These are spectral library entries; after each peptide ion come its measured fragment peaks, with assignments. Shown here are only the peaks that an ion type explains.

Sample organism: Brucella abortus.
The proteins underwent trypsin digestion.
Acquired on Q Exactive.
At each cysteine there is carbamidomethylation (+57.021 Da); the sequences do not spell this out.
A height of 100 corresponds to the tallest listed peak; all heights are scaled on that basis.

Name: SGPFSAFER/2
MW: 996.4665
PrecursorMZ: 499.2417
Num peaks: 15
120.08 24 Imm-F
127.09 7 internal-GP-CO
145.06 4 b2
155.08 9 internal-GP
175.12 29 y1
217.13 40 internal-PF-CO
242.11 5 b3
245.13 10 internal-PF
427.22 15 y7++
451.23 13 y3
522.27 25 y4
609.30 100 y5
738.35 8 y6-H2O
756.37 68 y6
853.42 9 y7
Assignment confidence: 0.99

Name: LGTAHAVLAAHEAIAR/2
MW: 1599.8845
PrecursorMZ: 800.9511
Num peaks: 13
175.12 23 y1
452.26 14 a5
480.26 19 b5
523.30 12 a6
551.29 36 b6
629.85 38 y12++
650.36 45 b7
696.37 12 y6
767.41 46 y7
838.45 73 y8
951.54 77 y9
1050.61 74 y10
1121.65 100 y11
Assignment confidence: 0.99

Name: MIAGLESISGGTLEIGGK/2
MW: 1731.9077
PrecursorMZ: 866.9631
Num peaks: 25
147.11 9 y1
171.11 8 internal-GL
217.14 73 a2
242.15 22 internal-IAG
245.13 32 b2
261.16 34 y3
300.16 8 internal-GLE
316.17 11 b3
371.19 11 internal-AGLE
373.19 30 b4
374.24 38 y4
503.29 17 y5
616.37 12 y6
684.34 5 b7-H2O
774.43 12 y8
831.46 41 y9
900.49 5 y10-H2O
918.49 100 y10
1031.57 27 y11
1118.61 56 y12
1229.62 12 y13-H2O
1247.65 50 y13
1360.72 9 y14
1417.76 19 y15
1488.79 24 y16
Assignment confidence: 0.99